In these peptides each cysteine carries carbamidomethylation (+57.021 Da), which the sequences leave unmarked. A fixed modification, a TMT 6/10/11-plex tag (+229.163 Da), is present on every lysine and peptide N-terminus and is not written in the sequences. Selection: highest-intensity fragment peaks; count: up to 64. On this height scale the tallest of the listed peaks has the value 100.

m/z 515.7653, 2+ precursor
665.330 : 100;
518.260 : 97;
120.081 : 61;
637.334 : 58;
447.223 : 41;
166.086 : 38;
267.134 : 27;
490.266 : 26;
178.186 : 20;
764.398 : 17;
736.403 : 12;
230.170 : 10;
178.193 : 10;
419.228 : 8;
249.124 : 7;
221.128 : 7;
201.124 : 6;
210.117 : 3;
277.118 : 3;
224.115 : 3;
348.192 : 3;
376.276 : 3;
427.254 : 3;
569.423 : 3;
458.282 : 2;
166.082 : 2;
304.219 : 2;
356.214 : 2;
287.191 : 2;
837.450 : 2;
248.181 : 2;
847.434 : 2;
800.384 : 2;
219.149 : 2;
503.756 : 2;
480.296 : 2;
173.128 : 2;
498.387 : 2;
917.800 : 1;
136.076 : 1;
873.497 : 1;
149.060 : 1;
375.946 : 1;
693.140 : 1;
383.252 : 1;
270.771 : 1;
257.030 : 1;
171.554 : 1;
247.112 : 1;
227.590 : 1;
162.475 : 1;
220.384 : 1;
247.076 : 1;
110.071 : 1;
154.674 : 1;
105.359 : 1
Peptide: GCAFVTF
Assignment confidence: confident
Modifications: only the fixed ones; Chemical formula: C45[13C]4H72N9[15N]O12S; Calculated mass: 1029.5156 Da; Error: +0.4 ppm; Share of listed intensity explained: 84%; Cleavages seen: 6 of 6; Precursor neutral mass: 1029.516 Da; Cleavage: one end was not made by the enzyme; Stretches of unproven order: none
Matched peaks: 120.08 imm. F, 166.09 y1, 173.13 int(VT-CO), 201.12 int(VT), 230.17 whole tag, 249.12 y2-H2O, 267.13 y2, 287.19 b1, 348.19 y3-H2O, 419.23 a2, 447.22 b2, 490.27 a3, 518.26 b3, 637.33 a4, 665.33 b4, 736.40 a5, 764.40 b5, 847.43 b6-H2O

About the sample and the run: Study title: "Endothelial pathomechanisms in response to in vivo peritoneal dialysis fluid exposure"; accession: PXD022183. The biological material was derived from Homo sapiens. The peptides result from digestion with trypsin. Acquired on Q Exactive with HCD.